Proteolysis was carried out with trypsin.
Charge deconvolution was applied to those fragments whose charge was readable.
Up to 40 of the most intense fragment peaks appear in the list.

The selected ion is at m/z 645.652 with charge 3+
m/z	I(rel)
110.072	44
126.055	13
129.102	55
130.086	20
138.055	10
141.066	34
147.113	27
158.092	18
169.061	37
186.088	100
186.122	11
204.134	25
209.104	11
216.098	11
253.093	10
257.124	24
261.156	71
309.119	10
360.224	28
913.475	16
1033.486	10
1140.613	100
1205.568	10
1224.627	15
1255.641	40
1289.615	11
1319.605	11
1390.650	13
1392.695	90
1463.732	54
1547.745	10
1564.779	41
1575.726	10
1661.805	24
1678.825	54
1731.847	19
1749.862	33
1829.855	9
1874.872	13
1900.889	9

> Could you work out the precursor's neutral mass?
1933.934 Da, from (m/z − 1.00728) × 3.

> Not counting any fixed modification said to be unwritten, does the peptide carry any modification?
No, nothing to report.

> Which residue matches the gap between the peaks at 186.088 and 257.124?
The gap equals 71.036 and corresponds to alanine (A), which has a residue mass of 71.037.

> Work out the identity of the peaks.
147.113 y1+ | 204.134 y2+ | 261.156 y3+ | 360.224 y4+ | 913.475 y9+ | 1140.613 y11+ | 1255.641 y12+ | 1392.695 y13+ | 1463.732 y14+ | 1564.779 y15+ | 1678.825 y16+ | 1749.862 y17+ | 186.088 b2+ | 257.124 b3+ | 1319.605 b13+ | 1575.726 b15+ | 129.102 y1-H2O+ | 130.086 y1-NH3+ | 186.122 y2-H2O+ | 1547.745 y15-NH3+ | 1661.805 y16-NH3+ | 169.061 b2-NH3+ | 158.092 a2+ | 209.104 internal AH | 216.098 internal NT | 253.093 internal HD | 110.072 imm H

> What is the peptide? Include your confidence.
ANANTAHDARPEAQQVGGK (prob. 99%)

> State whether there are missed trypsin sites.
Zero.

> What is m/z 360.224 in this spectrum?
The annotation at m/z 360.224 is y4+, which stands for the last 4 residues (VGGK), charge 1+.

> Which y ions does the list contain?
y1, y2, y3, y4, y9, y11, y12, y13, y14, y15, y16 and y17.